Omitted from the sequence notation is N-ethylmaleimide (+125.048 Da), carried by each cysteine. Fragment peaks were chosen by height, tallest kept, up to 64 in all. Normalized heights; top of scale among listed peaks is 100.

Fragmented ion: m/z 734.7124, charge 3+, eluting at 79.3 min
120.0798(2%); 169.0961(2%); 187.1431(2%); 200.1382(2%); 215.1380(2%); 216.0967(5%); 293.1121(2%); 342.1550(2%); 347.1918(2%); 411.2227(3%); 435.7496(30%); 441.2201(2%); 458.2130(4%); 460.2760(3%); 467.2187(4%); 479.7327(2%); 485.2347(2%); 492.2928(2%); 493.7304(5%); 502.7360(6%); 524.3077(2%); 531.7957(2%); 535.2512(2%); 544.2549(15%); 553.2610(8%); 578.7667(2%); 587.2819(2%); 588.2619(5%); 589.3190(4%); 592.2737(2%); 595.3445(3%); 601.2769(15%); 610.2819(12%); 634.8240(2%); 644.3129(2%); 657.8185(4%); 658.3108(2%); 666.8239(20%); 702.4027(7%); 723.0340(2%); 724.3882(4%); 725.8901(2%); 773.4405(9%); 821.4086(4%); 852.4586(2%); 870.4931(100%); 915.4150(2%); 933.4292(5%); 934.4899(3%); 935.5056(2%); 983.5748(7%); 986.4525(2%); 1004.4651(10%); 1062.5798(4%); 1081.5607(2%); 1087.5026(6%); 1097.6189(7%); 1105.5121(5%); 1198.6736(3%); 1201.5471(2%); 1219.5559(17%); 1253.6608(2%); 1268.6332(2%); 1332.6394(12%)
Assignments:
* 347.1918 = y3+
* 460.2760 = y4+
* 589.3190 = y5+
* 702.4027 = y6+
* 773.4405 = y7+
* 870.4931 = y8+
* 435.7496 = y8++
* 983.5748 = y9+
* 492.2928 = y9++
* 1097.6189 = y10+
* 1198.6736 = y11+
* 342.1550 = b3+
* 441.2201 = b4+
* 588.2619 = b5+
* 933.4292 = b8+
* 467.2187 = b8++
* 1004.4651 = b9+
* 502.7360 = b9++
* 1105.5121 = b10+
* 553.2610 = b10++
* 1219.5559 = b11+
* 610.2819 = b11++
* 1332.6394 = b12+
* 666.8239 = b12++
* 725.8901 = y14-NH3++
* 915.4150 = b8-H2O+
* 458.2130 = b8-H2O++
* 986.4525 = b9-H2O+
* 493.7304 = b9-H2O++
* 1087.5026 = b10-H2O+
* 544.2549 = b10-H2O++
* 1201.5471 = b11-H2O+
* 601.2769 = b11-H2O++
* 1268.6332 = b12-CH4SO+
* 657.8185 = b12-H2O++
* 658.3108 = b12-NH3++
* 169.0961 = internal-PA
* 216.0967 = internal-TN
* 411.2227 = internal-PALE
* 485.2347 = internal-PTATN
* 524.3077 = internal-PALEL
* 595.3445 = internal-PALELA
* 120.0798 = imm(F)
Top hit: FGHVM(ox)FPTATNLPALELAEK
Posterior probability: 0.99
Modifications: oxidation on M5
Theoretical neutral mass: 2201.1191 Da
Neutral mass: 2201.115 Da
Residues whose order the peaks leave open: F1-H3, F6-T8, A18-K20

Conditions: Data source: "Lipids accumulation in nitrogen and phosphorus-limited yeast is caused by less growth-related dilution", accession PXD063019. Species listed for the study: Yarrowia lipolytica and Rhodotorula toruloides. Recorded for this sample: strain: IFO0880; material: cells; method: label-free data-dependent acquisition, Orbitrap Fusion Lumos. The sample was digested using trypsin. Note that fragmentation was by HCD.